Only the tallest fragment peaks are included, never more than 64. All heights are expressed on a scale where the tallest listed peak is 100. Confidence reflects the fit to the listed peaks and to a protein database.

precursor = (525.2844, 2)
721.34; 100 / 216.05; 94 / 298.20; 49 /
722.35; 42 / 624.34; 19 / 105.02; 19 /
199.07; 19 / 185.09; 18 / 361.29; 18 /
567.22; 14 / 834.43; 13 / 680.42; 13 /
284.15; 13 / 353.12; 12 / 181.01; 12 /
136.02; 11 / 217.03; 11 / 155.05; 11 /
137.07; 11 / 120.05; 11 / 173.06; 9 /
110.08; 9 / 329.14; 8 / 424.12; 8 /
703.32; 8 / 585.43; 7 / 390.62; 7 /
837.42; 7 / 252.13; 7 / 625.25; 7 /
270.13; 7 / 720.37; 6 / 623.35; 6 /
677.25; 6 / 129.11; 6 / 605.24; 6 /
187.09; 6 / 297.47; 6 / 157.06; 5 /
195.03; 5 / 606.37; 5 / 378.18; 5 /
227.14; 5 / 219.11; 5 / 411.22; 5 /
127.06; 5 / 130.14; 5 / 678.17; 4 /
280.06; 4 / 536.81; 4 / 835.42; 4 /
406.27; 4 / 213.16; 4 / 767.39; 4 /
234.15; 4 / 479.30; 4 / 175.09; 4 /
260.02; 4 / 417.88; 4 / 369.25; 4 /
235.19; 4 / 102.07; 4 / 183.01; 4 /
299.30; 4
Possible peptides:
1. SQLPGPGDLR[Label:13C(6)15N(4)] [0.99]
Mods: a heavy SILAC label on R10 | Theoretical neutral mass: 1048.5541 Da | Error: +0.2 ppm | Matched intensity: 58% | Observed mass: 1048.554 Da
Peak labels: 185.09 -> y1; 298.20 -> y2; 567.22 -> y5; 284.15 -> y5 2+; 624.34 -> y6; 721.34 -> y7; 361.29 -> y7 2+; 834.43 -> y8; 216.05 -> b2; 329.14 -> b3; 703.32 -> y7-H2O; 199.07 -> b2-NH3; 837.42 -> a9; 625.25 -> y6 iso1; 722.35 -> y7 iso1; 835.42 -> y8 iso1

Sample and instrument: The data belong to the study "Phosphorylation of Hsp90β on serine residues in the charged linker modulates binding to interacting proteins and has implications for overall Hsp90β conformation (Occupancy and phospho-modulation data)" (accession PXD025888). Derived from Homo sapiens. Data were collected on Orbitrap Fusion. Low-resolution MS/MS; allow 0.5 m/z on fragment masses.